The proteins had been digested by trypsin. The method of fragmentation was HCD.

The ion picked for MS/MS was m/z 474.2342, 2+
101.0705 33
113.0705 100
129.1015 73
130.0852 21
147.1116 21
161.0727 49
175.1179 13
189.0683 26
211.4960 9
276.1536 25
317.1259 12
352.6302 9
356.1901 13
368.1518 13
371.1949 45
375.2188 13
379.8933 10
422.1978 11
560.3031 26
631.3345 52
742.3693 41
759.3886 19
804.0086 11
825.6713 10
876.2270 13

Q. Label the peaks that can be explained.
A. 101.07 (Imm-Q), 129.10 (y1-H2O), 130.09 (y1-NH3), 147.11 (y1), 161.07 (a2), 189.07 (b2), 276.15 (y2), 317.13 (b3), 356.19 (internal AANV), 371.19 (y7-H2O++), 375.22 (y3), 560.30 (y5), 631.33 (y6), 742.37 (y7-NH3), 759.39 (y7)

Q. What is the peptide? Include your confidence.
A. GMQAANVEK, 99%

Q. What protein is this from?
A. Cold-shock protein (GXM18_07700, A0ABX6J5K1), residues 57 to 65.

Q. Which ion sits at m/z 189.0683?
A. m/z 189.0683 is b2: the first 2 residues (GM), charge 1+.